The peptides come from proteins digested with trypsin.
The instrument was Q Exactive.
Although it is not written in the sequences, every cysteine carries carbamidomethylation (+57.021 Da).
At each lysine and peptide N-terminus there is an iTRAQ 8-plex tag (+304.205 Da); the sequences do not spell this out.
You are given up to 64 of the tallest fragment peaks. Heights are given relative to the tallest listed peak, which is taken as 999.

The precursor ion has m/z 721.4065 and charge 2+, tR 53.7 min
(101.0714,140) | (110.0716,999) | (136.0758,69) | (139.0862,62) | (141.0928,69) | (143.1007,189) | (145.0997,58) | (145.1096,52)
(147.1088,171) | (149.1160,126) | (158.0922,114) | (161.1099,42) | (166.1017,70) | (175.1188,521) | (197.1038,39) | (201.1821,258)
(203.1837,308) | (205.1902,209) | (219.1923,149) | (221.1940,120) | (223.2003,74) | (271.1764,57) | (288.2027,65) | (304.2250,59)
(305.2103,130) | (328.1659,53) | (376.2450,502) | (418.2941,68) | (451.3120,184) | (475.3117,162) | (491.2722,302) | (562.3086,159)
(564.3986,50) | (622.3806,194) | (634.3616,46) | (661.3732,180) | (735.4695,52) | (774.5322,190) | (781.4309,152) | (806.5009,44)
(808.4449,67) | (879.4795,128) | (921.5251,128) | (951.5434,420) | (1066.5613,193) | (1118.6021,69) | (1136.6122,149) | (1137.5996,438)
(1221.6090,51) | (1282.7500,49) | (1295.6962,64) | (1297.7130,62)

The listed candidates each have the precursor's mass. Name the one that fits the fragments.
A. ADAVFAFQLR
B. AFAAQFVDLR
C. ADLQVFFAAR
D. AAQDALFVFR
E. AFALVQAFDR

A (ADAVFAFQLR). Matched b and y ions by option: 12 for A, 4 for B, 5 for C, 3 for D and 4 for E.

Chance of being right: 99%
What each peak is:
mz,ion
101.0714,Imm-Q
158.0922,y1-NH3
175.1188,y1
271.1764,y2-NH3
288.2027,y2
305.2103,tag ion
376.2450,b1
491.2722,b2
562.3086,b3
634.3616,y5
661.3732,b4
781.4309,y6
808.4449,b5
879.4795,b6
951.5434,y8
1066.5613,y9